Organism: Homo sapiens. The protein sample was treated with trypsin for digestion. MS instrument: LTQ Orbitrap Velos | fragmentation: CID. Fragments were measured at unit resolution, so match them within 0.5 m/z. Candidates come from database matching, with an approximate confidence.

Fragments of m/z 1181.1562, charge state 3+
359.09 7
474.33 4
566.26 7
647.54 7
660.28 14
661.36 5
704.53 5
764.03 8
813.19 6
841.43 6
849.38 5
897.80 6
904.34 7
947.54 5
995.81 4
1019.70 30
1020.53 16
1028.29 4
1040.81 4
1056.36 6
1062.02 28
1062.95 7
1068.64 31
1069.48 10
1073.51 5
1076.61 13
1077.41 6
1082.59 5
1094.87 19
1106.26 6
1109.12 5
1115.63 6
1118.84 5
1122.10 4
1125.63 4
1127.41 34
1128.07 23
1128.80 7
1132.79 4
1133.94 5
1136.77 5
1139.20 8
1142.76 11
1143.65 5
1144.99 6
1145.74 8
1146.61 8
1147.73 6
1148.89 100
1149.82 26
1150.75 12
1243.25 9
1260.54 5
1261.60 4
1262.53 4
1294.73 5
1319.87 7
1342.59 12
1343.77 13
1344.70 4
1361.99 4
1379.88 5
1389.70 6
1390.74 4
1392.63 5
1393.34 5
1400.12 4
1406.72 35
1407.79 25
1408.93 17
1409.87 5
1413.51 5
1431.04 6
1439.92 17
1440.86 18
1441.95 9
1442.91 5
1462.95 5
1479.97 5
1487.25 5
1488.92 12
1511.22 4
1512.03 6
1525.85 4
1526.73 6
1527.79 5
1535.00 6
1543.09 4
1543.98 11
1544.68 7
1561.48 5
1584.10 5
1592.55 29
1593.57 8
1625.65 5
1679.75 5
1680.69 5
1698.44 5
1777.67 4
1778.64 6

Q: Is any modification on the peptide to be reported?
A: Yes. The peptide carries the following: oxidation on M1, oxidation on M10 and phosphorylation on S22.

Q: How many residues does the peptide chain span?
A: The peptide is 32 residues long.

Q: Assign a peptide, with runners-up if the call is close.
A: M(ox)LPHAPGVQM(ox)QAIPEDAVHEDS(ph)GDEDGEDPDK
Match probability: 0.98

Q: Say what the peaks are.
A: 566.26 -> b5, 660.28 -> y6, 661.36 -> y6 13C, 764.03 -> y14-H3PO4(2+), 904.34 -> y8, 947.54 -> b9, 1028.29 -> b19(2+), 1068.64 -> y19(2+), 1076.61 -> y10 or b10-H2O, 1094.87 -> y30(3+) or b10, 1148.89 -> prec-H3PO4(3+), 1243.25 -> y11, 1260.54 -> y12-H3PO4, 1261.60 -> y12-H3PO4 13C, 1319.87 -> b24(2+), 1392.63 -> b26-H3PO4(2+), 1406.72 -> b13, 1407.79 -> b13 13C, 1439.92 -> y27-H3PO4(2+) or y26(2+), 1488.92 -> y27(2+), 1526.73 -> y14-H3PO4, 1527.79 -> y14-H3PO4 13C, 1625.65 -> y15-H3PO4

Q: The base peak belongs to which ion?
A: Ion: prec-H3PO4(3+). m/z: 1148.89. Corresponds to the whole peptide after loss of phosphoric acid.

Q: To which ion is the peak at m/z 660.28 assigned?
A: Peak at m/z 660.28, assigned y6: the last 6 residues (GEDPDK), charge 1+.

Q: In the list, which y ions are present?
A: y6, y8, y11, y19 and y27.

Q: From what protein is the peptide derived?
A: Histone deacetylase 2 (HDAC2, Q92769), residues 373 to 404.